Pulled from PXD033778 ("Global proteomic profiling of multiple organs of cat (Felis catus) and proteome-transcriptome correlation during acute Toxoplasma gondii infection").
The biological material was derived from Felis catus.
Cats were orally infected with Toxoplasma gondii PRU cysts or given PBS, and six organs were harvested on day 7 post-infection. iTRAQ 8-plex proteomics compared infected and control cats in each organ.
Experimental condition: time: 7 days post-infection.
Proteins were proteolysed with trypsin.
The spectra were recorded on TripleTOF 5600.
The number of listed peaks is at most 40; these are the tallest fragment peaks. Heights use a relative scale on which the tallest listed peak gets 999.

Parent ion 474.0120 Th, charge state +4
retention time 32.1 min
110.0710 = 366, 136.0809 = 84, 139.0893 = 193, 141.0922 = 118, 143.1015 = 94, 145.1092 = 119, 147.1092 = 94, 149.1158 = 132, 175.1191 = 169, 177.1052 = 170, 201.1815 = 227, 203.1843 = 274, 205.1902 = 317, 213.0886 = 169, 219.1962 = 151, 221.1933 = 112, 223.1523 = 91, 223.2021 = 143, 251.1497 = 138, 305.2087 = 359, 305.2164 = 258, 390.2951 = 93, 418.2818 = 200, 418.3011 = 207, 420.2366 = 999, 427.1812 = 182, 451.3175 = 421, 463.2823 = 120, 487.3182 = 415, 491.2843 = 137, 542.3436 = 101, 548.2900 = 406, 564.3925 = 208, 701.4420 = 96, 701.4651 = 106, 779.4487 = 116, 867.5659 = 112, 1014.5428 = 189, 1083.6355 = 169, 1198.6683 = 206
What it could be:
- [iTRAQ8plex]-DAGFDSEIFK[iTRAQ8plex]R [0.99]
Chemical formula: C71[13C]14H133N21[15N]2O25; Monoisotopic mass: 1892.0253 Da; Mass error: -3.4 ppm; Explained intensity: 32%; Cleavages seen: 7 of 10; Taxon: Felis catus
Fragment matches:
110.0710 = 366 <n/a>, 136.0809 = 84 <n/a>, 139.0893 = 193 <n/a>, 141.0922 = 118 <n/a>, 143.1015 = 94 <n/a>, 145.1092 = 119 <n/a>, 147.1092 = 94 <n/a>, 149.1158 = 132 <n/a>, 175.1191 = 169 <y1>, 177.1052 = 170 <n/a>, 201.1815 = 227 <n/a>, 203.1843 = 274 <n/a>, 205.1902 = 317 <n/a>, 213.0886 = 169 <n/a>, 219.1962 = 151 <n/a>, 221.1933 = 112 <n/a>, 223.1523 = 91 <n/a>, 223.2021 = 143 <n/a>, 251.1497 = 138 <n/a>, 305.2087 = 359 <tag ion>, 305.2164 = 258 <n/a>, 390.2951 = 93 <n/a>, 418.2818 = 200 <n/a>, 418.3011 = 207 <n/a>, 420.2366 = 999 <b1>, 427.1812 = 182 <n/a>, 451.3175 = 421 <n/a>, 463.2823 = 120 <a2>, 487.3182 = 415 <n/a>, 491.2843 = 137 <b2>, 542.3436 = 101 <n/a>, 548.2900 = 406 <b3>, 564.3925 = 208 <n/a>, 701.4420 = 96 <n/a>, 701.4651 = 106 <n/a>, 779.4487 = 116 <n/a>, 867.5659 = 112 <y4>, 1014.5428 = 189 <n/a>, 1083.6355 = 169 <y6>, 1198.6683 = 206 <y7>